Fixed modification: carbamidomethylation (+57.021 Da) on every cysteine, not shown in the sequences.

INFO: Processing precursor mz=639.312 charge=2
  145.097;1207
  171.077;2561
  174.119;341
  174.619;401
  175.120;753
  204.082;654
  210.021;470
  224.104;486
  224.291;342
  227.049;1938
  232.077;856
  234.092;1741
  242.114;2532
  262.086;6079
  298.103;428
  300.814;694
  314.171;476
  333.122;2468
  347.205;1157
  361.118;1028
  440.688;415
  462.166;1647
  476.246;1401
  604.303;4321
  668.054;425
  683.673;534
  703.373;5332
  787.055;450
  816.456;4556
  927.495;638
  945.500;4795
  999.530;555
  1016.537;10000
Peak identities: 175.120 = y1 +R | 347.205 = y3 +AT | 476.246 = y4 +E | 604.303 = y5 +Q | 703.373 = y6 +V | 816.456 = y7 +L | 945.500 = y8 +E | 1016.537 = y9 +A | 262.086 = b2 +TC | 333.122 = b3 +A | 462.166 = b4 +E | 927.495 = y8-H2O | 234.092 = a2 | 204.082 = CA-CO internal | 232.077 = CA internal | 314.171 = AEL internal | 361.118 = CAE internal
Peptide candidates:
1. TCAELVQEATR, confident
Share of listed intensity explained: 78%; Bond coverage: 8 of 10; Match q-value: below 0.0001; Protein match: Deaminated glutathione amidase (Nit1, Q7TQ94); Location: 67-77; Measured neutral mass: 1276.609 Da; Order not fixed by the main ion series: T1-C2, A9-T10

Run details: The sample derives from Rattus norvegicus. The study asks how long-term dietary disulfiram changes the liver proteome in relation to its anti-obesity effects. Male Sprague-Dawley rats were fed standard diet alone or supplemented with a low or high dose of disulfiram for 12 weeks (8 per group). Livers were analysed by label-free proteomics. Digestion of the proteins employed trypsin. These are HCD spectra acquired on Q Exactive.